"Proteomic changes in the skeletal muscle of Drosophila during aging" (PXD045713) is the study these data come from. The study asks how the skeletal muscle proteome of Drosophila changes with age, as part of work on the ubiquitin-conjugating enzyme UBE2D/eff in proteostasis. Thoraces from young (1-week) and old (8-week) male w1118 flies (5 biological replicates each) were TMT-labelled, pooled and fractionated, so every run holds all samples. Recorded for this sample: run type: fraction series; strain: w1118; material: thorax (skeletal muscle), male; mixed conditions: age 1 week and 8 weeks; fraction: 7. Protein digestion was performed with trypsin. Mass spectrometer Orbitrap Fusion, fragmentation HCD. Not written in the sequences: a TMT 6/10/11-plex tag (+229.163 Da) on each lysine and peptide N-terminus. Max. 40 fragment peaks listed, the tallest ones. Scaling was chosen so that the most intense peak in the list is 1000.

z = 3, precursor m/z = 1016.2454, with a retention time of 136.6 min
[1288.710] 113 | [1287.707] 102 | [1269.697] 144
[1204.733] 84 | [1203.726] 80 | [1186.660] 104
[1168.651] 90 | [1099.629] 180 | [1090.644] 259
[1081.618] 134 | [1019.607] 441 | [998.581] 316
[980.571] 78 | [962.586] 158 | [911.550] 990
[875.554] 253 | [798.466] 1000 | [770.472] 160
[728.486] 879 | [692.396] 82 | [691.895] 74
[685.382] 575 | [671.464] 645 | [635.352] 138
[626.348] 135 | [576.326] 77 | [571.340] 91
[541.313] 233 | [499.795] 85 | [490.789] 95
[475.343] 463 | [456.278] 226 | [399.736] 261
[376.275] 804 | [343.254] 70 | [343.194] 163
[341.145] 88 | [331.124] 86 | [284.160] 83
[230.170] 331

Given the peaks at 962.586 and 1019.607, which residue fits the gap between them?
The residue mass of glycine (G) is 57.021, which matches the gap of 57.021.

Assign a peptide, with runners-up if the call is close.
{"INNNIISTSTLGSDALLAGSFGPVVK": 0.99}

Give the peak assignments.
376.275 -> y1; 475.343 -> y2; 671.464 -> y4; 728.486 -> y5; 875.554 -> y6; 962.586 -> y7; 1019.607 -> y8; 1090.644 -> y9; 1203.726 -> y10; 343.254 -> b1; 571.340 -> b3; 685.382 -> b4; 798.466 -> b5; 911.550 -> b6; 998.581 -> b7; 1099.629 -> b8; 1186.660 -> b9; 1287.707 -> b10; 980.571 -> b7-H2O; 1081.618 -> b8-H2O; 1168.651 -> b9-H2O; 1269.697 -> b10-H2O; 770.472 -> a5; 331.124 -> int. GSDA; 230.170 -> cleaved tag; 1204.733 -> y10 M+1; 1288.710 -> b10 M+1

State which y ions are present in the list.
y1, y2, y4, y5, y6, y7, y8, y9 and y10.

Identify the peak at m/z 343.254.
The annotation at m/z 343.254 is b1, which stands for the first residue (I), charge 1+.

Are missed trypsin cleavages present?
It has none.